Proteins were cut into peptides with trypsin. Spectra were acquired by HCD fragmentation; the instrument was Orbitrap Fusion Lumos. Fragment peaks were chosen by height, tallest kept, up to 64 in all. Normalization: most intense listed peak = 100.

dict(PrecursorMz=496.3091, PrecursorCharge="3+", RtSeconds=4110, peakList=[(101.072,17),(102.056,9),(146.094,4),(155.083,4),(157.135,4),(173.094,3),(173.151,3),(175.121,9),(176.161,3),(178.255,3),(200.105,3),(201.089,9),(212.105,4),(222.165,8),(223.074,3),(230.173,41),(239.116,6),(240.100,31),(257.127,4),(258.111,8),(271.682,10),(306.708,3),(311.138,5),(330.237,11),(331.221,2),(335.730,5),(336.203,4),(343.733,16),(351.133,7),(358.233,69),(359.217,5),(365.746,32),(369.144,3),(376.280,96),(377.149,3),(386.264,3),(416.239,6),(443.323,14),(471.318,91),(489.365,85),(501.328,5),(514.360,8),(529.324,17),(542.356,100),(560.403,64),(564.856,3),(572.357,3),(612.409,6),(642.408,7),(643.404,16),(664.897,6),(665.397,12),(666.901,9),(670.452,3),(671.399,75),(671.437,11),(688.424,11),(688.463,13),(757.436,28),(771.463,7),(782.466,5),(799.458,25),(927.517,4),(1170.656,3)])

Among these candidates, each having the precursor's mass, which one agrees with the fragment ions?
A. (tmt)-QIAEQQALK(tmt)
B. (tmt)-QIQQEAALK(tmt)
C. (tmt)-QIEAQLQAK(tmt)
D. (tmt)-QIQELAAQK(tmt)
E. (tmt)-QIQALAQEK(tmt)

Choose A, (tmt)-QIAEQQALK(tmt).

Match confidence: 0.99
Annotation:
101.07	immonium Q
102.06	immonium E
173.09	internal AE-CO
200.11	internal QA
201.09	internal AE
230.17	tag ion
240.10	internal EQ-H2O
257.13	internal QQ
258.11	internal EQ
330.24	a1
358.23	b1
376.28	y1
443.32	a2
471.32	b2
489.37	y2
514.36	a3
542.36	b3
560.40	y3
643.40	a4
670.45	y4-H2O
671.40	b4
671.44	y4-NH3
688.46	y4
771.46	a5
799.46	b5
927.52	b6